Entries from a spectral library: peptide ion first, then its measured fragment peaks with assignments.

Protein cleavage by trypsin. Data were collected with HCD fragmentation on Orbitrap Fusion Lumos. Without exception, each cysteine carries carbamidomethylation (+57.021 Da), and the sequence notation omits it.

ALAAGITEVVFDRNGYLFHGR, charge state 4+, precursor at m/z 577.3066
115.087(106) int(AA-28)
120.081(417) imm(F)
129.103(183)
136.076(299) imm(Y)
143.082(80) int(AA)
143.118(334) int(GI-28)
147.113(60)
157.134(909) a2
166.087(264)
171.113(102) int(GI)
173.129(65)
173.454(46)
175.120(76) y1
185.129(442) b2
187.108(59)
187.145(44) int(IT-28)
197.129(44) int(IT-18)
199.181(154)
200.104(181) int(AAG)
201.124(136)
203.103(56) int(TE-28)
211.145(61)
215.140(112) int(IT)
217.137(83)
227.176(45)
231.098(122) int(TE)
243.135(47)
244.167(55)
254.151(53) int(GIT-18)
256.166(238) b3
262.119(90)
272.161(46) int(GIT)
285.193(188)
313.188(64) int(LAAG)
325.189(43)
330.167(60) int(TEV)
355.071(45)
383.194(43)
438.193(51)
448.235(70)
471.295(118)
475.006(57)
516.270(94) y4
523.231(65)
547.304(43)
560.296(110) y9^2+
573.955(54)
603.976(69) y15^3+
604.309(99) y15^3+ iso1
617.810(55) y10^2+
629.353(54) y5
661.669(51)
691.344(331) y11^2+
740.878(491) y12^2+
749.892(63)
766.927(70)
790.412(456) y13^2+
854.933(397) y14^2+
875.377(158)
896.949(60) y15-17^2+
905.457(999) y15^2+
908.491(54)
962.499(53)
990.510(244) y17^2+
Match confidence: very strong, 99%

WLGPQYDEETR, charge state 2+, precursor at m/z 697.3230
101.071(167) imm(Q)
110.072(190)
120.081(606)
129.103(547)
130.087(145)
136.076(614) imm(Y)
143.118(163)
147.113(303)
155.082(145)
159.092(291) imm(W)
175.120(527) y1
191.118(336)
199.108(180)
199.181(308)
201.124(264)
218.151(209)
226.119(162)
227.103(343)
229.119(228)
244.094(243)
250.119(556)
255.150(367)
272.177(773) a2
276.168(184) y2
278.115(445)
283.143(154) int(GPQ)
284.125(183)
300.172(141) b2
329.194(149) a3
330.167(203)
391.199(582)
403.199(168)
431.194(155)
438.163(164)
449.194(184)
458.237(568)
464.719(498)
519.232(286) y8^2+
523.787(160)
534.254(168) y4
538.254(298)
564.221(174)
613.832(336)
626.364(865)
649.280(188) y5
677.306(315)
774.357(163)
776.373(145)
796.469(554)
804.386(269)
812.344(302) y6
823.426(299)
833.396(999)
888.401(536)
932.464(308)
943.537(185)
951.508(207)
1000.559(536)
1001.485(326)
1003.497(216)
1037.455(264) y8
1094.478(751) y9
1114.569(146)
1175.550(171)
Match confidence: very strong, 99%

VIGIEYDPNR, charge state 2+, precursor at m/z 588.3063
84.045(82) imm(E-18)
84.081(76)
86.097(574) imm(L/I)
101.071(129)
120.081(147)
129.103(281)
130.087(58)
136.076(142) imm(Y)
143.119(200) int(IG-28)
147.113(107)
157.134(559)
159.092(128)
170.061(79)
171.113(83) int(IG)
175.120(75) y1
183.114(69)
185.129(305)
185.166(999) a2
187.145(60)
201.124(109)
209.093(58)
213.161(298) b2
215.140(64) int(IE-28)
218.151(74)
229.119(78)
234.146(63)
243.135(67) int(IE)
251.122(140)
270.182(333) b3
276.136(85)
279.117(79)
285.088(53)
292.131(210)
293.115(181) int(EY)
300.157(49) int(GIE)
310.141(123)
314.173(216)
339.168(54)
355.272(119)
381.215(61)
386.217(588) y3
407.177(83)
413.242(53) int(IGIE)
452.253(70)
501.244(79) y4
507.803(52)
555.629(73)
564.291(160)
567.280(77)
584.640(70)
590.316(126)
590.649(72)
638.317(203)
664.308(220) y5
749.351(92)
763.899(135)
766.376(249)
785.372(50)
793.350(405) y6
804.460(66)
865.444(240)
906.433(60) y7
963.456(716) y8
994.487(183)
Match confidence: very strong, 99%

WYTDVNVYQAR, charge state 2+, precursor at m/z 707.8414
104.053(100)
110.072(53)
120.081(136)
127.087(48)
129.103(207)
130.066(153)
130.087(45)
132.081(105)
136.076(300) imm(Y)
143.118(53)
147.113(87)
156.081(130)
157.134(49)
159.092(674) imm(W)
170.061(197)
171.113(92)
173.129(54)
175.120(208) y1
187.087(88)
197.129(52)
201.124(58)
214.119(45) int(VN)
217.083(52) int(TD)
217.138(52)
227.104(54)
242.151(63)
246.157(83) y2
248.108(68)
250.124(160)
260.108(140)
272.107(97)
277.135(141)
286.156(123)
305.130(536)
315.204(105)
322.156(921) a2
333.125(136)
350.152(165) b2
374.216(102) y3
390.147(51)
416.162(79)
434.173(68)
451.199(53) b3
503.195(62)
531.190(92)
537.280(358) y4
549.201(89)
569.282(45)
593.272(87)
636.349(182) y5
656.784(49)
657.287(60)
690.326(91)
733.365(47) y6-17
750.392(645) y6
761.360(49)
809.418(78)
827.413(89)
849.461(395) y7
862.931(48)
880.455(73)
964.488(351) y8
1065.536(999) y9
1228.599(192) y10
Match confidence: very strong, 99%

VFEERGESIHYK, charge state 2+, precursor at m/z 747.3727
110.072(999) imm(H)
112.051(69)
120.081(74) imm(F)
126.067(33)
129.103(307) y1-18
130.087(89) y1-17
136.076(162) imm(Y)
147.113(235) y1
173.129(83)
173.450(66)
175.119(83)
217.082(76) int(ES)
218.151(46)
219.150(132) a2
226.119(35)
228.135(35)
244.093(41)
245.077(85)
247.145(76) b2
272.173(131)
273.135(77) int(HY-28)
292.166(96) y2-18
301.130(173) int(HY)
310.177(797) y2
319.141(34)
365.220(46)
374.121(33)
429.225(32) y3-18
433.210(33)
436.199(42)
447.237(331) y3
495.263(35) y8^2+
504.247(44)
532.279(33)
551.283(50)
559.785(160) y9^2+
576.301(36)
578.793(393)
592.790(757) b10^2+
627.804(77)
647.353(55) y5
660.324(104)
674.323(223) b11^2+
683.327(162)
697.840(49) y11^2+
705.344(31)
709.312(32)
738.371(149) p-18^2+
738.869(163) p-18^2+ iso1
745.417(64)
745.485(63)
749.418(631)
776.381(37)
833.416(42) y7
847.400(115) b7
911.374(38)
934.429(151) b8
1019.515(297) a9
1026.399(48)
1029.505(50) b9-18
1047.513(799) b9
1120.516(36)
1156.577(96) a10
1184.572(397) b10
Match confidence: very strong, 99%

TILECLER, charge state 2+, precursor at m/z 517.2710
84.045(136) imm(E-18)
84.081(145)
86.097(999) imm(L/I)
87.056(54)
101.071(102)
102.055(119) imm(E)
104.053(55)
110.072(118)
120.081(312)
126.092(60)
129.103(774)
130.087(81)
136.076(330)
140.071(98)
143.118(94)
147.113(140)
149.045(92)
157.098(87)
157.134(137)
159.077(56)
167.056(55)
173.129(188)
175.120(148) y1
185.093(52)
185.129(107)
185.166(138)
187.145(949) a2
197.129(79) b2-18
199.181(75)
201.124(98)
203.103(295)
215.140(295) b2
216.099(65)
217.138(75)
223.109(101)
231.099(103)
233.130(49)
235.145(79)
243.135(64)
244.094(62)
244.130(70)
244.167(52)
258.146(53)
276.157(53)
281.052(74)
296.198(131)
299.063(344)
359.030(51)
415.038(121)
543.315(68)
577.278(112) y4
645.344(165)
657.859(132)
658.360(143)
675.338(81)
679.343(113)
688.364(51)
706.321(166) y5
753.337(75)
787.431(58)
819.405(518) y6
825.416(60)
852.406(49)
879.459(85)
Match confidence: very strong, 98%